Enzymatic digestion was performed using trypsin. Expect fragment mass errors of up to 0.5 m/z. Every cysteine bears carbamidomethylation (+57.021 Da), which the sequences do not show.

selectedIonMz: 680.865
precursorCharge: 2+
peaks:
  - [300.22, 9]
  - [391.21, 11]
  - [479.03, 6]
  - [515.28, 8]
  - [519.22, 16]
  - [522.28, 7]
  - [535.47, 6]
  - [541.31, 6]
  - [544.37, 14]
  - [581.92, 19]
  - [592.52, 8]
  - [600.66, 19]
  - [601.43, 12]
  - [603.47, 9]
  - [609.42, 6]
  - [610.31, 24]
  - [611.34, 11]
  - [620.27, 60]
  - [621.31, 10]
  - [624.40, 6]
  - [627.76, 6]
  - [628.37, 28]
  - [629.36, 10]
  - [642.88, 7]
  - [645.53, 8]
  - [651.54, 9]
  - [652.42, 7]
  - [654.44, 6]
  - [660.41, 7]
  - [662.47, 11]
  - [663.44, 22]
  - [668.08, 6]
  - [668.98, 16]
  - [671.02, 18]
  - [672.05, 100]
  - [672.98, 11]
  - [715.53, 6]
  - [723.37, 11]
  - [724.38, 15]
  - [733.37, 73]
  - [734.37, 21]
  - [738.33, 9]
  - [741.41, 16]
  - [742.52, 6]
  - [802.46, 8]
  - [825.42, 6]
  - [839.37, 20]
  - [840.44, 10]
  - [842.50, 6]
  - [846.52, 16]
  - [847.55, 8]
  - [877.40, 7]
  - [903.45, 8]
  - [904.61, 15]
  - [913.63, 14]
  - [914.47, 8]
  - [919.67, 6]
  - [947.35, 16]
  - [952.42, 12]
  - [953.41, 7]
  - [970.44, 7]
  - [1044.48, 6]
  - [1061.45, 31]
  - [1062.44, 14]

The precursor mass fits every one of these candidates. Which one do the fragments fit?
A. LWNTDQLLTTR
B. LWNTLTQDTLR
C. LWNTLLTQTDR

Option: C; peptide: LWNTLLTQTDR.

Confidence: 99%
Peak identities: [(300.22, "b2"), (391.21, "y3"), (515.28, "b4"), (519.22, "y4"), (522.28, "y9-H2O²⁺"), (610.31, "b5-H2O"), (620.27, "y5"), (621.31, "y5 13C"), (624.40, "y10²⁺"), (628.37, "b5"), (629.36, "b5 13C"), (672.05, "precursor-H2O²⁺"), (723.37, "b6-H2O"), (724.38, "b6-NH3"), (733.37, "y6"), (734.37, "y6 13C"), (741.41, "b6"), (742.52, "b6 13C"), (825.42, "b7-NH3"), (842.50, "b7"), (846.52, "y7"), (847.55, "y7 13C"), (947.35, "y8"), (952.42, "b8-H2O"), (970.44, "b8"), (1044.48, "y9-NH3"), (1061.45, "y9"), (1062.44, "y9 13C")]